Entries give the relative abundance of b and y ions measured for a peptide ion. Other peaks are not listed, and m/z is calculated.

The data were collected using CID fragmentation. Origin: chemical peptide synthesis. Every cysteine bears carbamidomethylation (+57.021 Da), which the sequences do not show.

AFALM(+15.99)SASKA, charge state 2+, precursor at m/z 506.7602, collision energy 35
218.15 5 y2
219.11 18 b2
290.15 18 b3
305.18 8 y3
305.65 3 y6 2+
362.19 2 y7 2+
376.22 5 y4
397.71 10 y8 2+
403.23 8 b4
462.24 100 b9 2+
463.25 15 y5
471.24 11 y9 2+
550.27 19 b5
610.29 20 y6
637.30 7 b6
708.34 14 b7
723.37 22 y7
794.41 52 y8
795.37 42 b8
923.47 3 b9

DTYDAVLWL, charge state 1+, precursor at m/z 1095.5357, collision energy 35
530.33 1 y4
566.21 3 b5
665.28 17 b6
778.36 39 b7
964.44 100 b8

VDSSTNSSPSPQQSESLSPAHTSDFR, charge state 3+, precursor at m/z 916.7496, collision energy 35
322.19 9 y2
465.73 2 y8 2+
509.24 2 y9 2+
604.26 2 b6
609.30 2 y11 2+
625.29 2 y5
673.82 2 y12 2+
691.29 2 b7
717.34 3 y13 2+
762.35 3 y6
778.32 5 b8
781.37 3 y14 2+
833.39 3 y7
845.40 5 y15 2+
893.92 17 y16 2+
930.44 5 y8
937.44 4 y17 2+
985.96 100 y18 2+
1017.47 3 y9
1029.48 36 y19 2+
1073.00 19 y20 2+
1130.56 16 y10
1180.54 7 y22 2+
1187.52 1 b12
1214.03 10 b24 2+
1224.06 3 y23 2+
1267.57 2 y24 2+

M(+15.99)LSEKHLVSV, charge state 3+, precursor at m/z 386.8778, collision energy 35
118.09 11 y1
205.12 21 y2
261.13 11 b2
341.72 26 y6 2+
348.16 16 b3
371.68 100 b6 2+
428.22 11 b7 2+
449.75 58 y8 2+
477.76 26 b8 2+
506.30 16 y9 2+
521.27 84 b9 2+

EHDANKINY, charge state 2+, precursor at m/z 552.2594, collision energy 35
182.08 8 y1
267.11 21 b2
296.12 44 y2
382.14 14 b3
404.70 1 b7 2+
409.21 8 y3
453.17 100 b4
461.72 37 b8 2+
487.74 14 y8 2+
537.30 9 y4
567.22 3 b5
651.35 15 y5
695.31 9 b6
722.38 15 y6
808.39 23 b7
837.41 68 y7
922.44 2 b8